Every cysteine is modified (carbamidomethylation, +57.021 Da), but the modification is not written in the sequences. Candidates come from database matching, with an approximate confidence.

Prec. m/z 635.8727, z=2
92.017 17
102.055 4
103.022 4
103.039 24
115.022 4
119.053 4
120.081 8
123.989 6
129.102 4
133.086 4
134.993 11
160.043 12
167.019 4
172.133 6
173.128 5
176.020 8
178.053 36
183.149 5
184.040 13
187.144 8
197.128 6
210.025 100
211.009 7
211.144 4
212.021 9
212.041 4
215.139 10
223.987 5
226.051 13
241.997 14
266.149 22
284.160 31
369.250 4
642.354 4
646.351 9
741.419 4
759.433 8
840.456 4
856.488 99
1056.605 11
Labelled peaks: 646.35: y6 | 759.43: y7 +L | 856.49: y8 +P | 1056.61: y10 +SI | 215.14: b2 +LT | 741.42: y7-H2O | 197.13: b2-H2O | 284.16: b3-H2O | 187.14: a2
Call: LTSIPLTSVSRP
Probability correct: 0.90
Calculated mass: 1269.7293 Da; Precursor mass error: +1.3 ppm; Intensity explained: 34%; Backbone bonds with an ion: 4 of 11; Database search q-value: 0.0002; From protein: Isoform 2 of Dermcidin (DCD, P81605-2); Location: 110-121; Species: Homo sapiens; Measured neutral mass: 1269.731 Da; Order not fixed by the main ion series: L1-T2, S3-I4, T7-P12

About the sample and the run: Derived from Homo sapiens. The sample: material: eccrine sweat; clinical group: healthy. Digestion protease: trypsin. Instrument of acquisition: Q Exactive Plus. Fragments with a clear isotope pattern were recalculated as singly charged ions.